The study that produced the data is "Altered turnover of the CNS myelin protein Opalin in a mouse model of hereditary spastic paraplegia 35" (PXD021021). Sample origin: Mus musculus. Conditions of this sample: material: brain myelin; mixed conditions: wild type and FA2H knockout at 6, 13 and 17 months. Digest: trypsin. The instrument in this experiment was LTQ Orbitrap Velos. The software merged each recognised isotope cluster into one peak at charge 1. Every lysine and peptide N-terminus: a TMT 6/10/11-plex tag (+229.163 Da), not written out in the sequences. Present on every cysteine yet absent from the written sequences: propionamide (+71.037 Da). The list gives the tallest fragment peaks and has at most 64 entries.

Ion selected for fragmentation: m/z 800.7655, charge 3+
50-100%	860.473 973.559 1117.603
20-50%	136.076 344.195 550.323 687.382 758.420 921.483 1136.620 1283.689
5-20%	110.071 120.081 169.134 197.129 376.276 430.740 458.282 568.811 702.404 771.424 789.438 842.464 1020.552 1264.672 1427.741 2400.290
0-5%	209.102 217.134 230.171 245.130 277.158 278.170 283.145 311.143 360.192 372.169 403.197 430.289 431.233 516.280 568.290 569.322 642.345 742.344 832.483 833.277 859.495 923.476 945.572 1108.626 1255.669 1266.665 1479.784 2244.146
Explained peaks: 376.28 = y(1) +K, 550.32 = y(2) +C, 687.38 = y(3) +H, 344.20 = y(3)++, 758.42 = y(4) +A, 921.48 = y(5) +Y, 1020.55 = y(6) +V, 1117.60 = y(7) +P, 1264.67 = y(8) +F, 1427.74 = y(9) +Y, 923.48 = y(13)++, 458.28 = b(2) +DI, 702.40 = b(4) +PF, 789.44 = b(5) +S, 860.47 = b(6) +A, 973.56 = b(7) +I, 1136.62 = b(8) +Y, 1283.69 = b(9) +F, 771.42 = b(5)-H2O, 842.46 = b(6)-H2O, 430.29 = a(2), 832.48 = a(6), 1108.63 = a(8), 2400.29 = prec, 169.13 = internal-PV-CO, 197.13 = internal-PV, 209.10 = internal-AH, 217.13 = internal-PF-CO, 245.13 = internal-PF, 277.16 = internal-IY, 360.19 = internal-PVY, 372.17 = internal-YAH, 403.20 = internal-PFSA, 431.23 = internal-PVYA, 516.28 = internal-PFSAI, 568.29 = internal-PVYAH, 110.07 = imm(H), 120.08 = imm(F), 136.08 = imm(Y), 230.17 = intact tag
Putative IDs:
1. DIPFSAIYFPVYAHCK, very high
PTMs: only the fixed ones; Monoisotopic mass: 2399.2754 Da; Cleavages seen: 14 of 15; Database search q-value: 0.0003; Protein: Electrogenic aspartate/glutamate antiporter SLC25A12, mitochondrial (Slc25a12, Q8BH59); Position in protein: 491-506; Species: Mus musculus; Neutral mass: 2399.275 Da